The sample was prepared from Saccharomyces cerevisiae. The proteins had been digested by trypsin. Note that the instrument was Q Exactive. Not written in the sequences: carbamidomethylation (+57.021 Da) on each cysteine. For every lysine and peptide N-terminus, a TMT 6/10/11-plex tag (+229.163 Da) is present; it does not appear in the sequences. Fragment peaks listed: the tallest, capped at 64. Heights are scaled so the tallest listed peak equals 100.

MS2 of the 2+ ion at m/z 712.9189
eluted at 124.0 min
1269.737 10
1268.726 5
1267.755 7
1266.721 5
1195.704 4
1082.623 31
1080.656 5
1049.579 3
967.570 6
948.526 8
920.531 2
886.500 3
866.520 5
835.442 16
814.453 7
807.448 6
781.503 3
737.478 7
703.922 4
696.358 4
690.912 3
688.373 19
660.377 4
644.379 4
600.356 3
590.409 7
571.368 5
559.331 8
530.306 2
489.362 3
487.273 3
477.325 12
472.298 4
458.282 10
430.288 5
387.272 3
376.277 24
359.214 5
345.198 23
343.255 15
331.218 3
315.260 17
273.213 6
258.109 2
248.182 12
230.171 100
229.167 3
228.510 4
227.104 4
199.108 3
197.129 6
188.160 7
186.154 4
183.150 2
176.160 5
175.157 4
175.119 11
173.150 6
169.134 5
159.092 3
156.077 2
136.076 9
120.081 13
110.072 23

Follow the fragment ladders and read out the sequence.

From precursor m/z 712.9189 and charge 2+, the neutral mass comes to 1423.823 Da.

The y series goes from the C-terminus, and its starting value is water plus a proton (19.018):
y1 376.277: +357.259 = K(+229.16)
y2 477.325: +101.048 = T
y3 590.409: +113.084 = L/I
y4 737.478: +147.069 = F
y5 866.520: +129.042 = E
y6 967.570: +101.050 = T
y7 1080.656: +113.086 = L/I
From the last y ion to the whole peptide (MH+): 344.17 = D with the terminal +229.16

b series, reading in from the N-terminus, initial value a proton (1.007):
b1 345.198: +344.191 = D with the terminal +229.16
b2 458.282: +113.084 = L/I
b3 559.331: +101.049 = T
b4 688.373: +129.042 = E
b5 835.442: +147.069 = F
b6 948.526: +113.084 = L/I
b7 1049.579: +101.053 = T
From the final b ion to the full peptide (MH+, water subtracted): 357.24 = K(+229.16)

Calculated mass 1423.833 Da; matched peptide DLTEFLTK. Note that the steps do not separate L from I.

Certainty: 99%
Interpreted peaks:
* 120.081 = imm(F)
* 230.171 = tag ion
* 345.198 = b1
* 376.277 = y1
* 430.288 = a2
* 458.282 = b2
* 477.325 = y2
* 559.331 = b3
* 590.409 = y3
* 660.377 = a4
* 688.373 = b4
* 703.922 = prec-H2O^2+
* 737.478 = y4
* 807.448 = a5
* 835.442 = b5
* 866.520 = y5
* 920.531 = a6
* 948.526 = b6
* 967.570 = y6
* 1049.579 = b7
* 1080.656 = y7